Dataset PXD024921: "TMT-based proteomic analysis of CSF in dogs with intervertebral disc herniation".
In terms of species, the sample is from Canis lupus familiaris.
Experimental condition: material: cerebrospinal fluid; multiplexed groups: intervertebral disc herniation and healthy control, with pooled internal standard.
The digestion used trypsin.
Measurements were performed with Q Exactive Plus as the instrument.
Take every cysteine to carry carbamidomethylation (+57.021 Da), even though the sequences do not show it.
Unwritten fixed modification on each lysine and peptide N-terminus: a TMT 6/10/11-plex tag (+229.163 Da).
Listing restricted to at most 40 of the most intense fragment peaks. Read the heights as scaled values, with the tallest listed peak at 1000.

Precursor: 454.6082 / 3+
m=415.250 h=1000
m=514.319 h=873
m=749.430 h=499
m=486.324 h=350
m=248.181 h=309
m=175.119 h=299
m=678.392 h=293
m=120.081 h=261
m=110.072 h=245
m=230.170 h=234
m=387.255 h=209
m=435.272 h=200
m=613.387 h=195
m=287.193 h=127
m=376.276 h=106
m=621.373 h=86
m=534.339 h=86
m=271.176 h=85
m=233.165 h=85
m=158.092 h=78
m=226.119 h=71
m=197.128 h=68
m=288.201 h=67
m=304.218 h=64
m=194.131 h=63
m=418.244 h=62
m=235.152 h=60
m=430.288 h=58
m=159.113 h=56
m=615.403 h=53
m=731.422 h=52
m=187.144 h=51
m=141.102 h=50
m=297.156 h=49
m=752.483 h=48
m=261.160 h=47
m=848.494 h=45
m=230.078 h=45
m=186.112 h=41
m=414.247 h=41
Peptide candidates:
* GQVVAGSVFLR (confidence 99%)
Formula: C59[13C]4H105N16[15N]O16; Bond coverage: 10 of 10; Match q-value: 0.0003; Order taken from the database: none
Identified fragments: [(175.119, "y1"), (288.201, "y2"), (435.272, "y3"), (534.339, "y4"), (621.373, "y5"), (678.392, "y6"), (749.430, "y7"), (848.494, "y8"), (287.193, "b1"), (415.250, "b2"), (514.319, "b3"), (613.387, "b4"), (158.092, "y1-NH3"), (271.176, "y2-NH3"), (418.244, "y3-NH3"), (731.422, "y7-H2O"), (387.255, "a2"), (486.324, "a3"), (233.165, "internal FL-CO"), (261.160, "internal FL"), (120.081, "imm F"), (230.170, "cleaved tag")]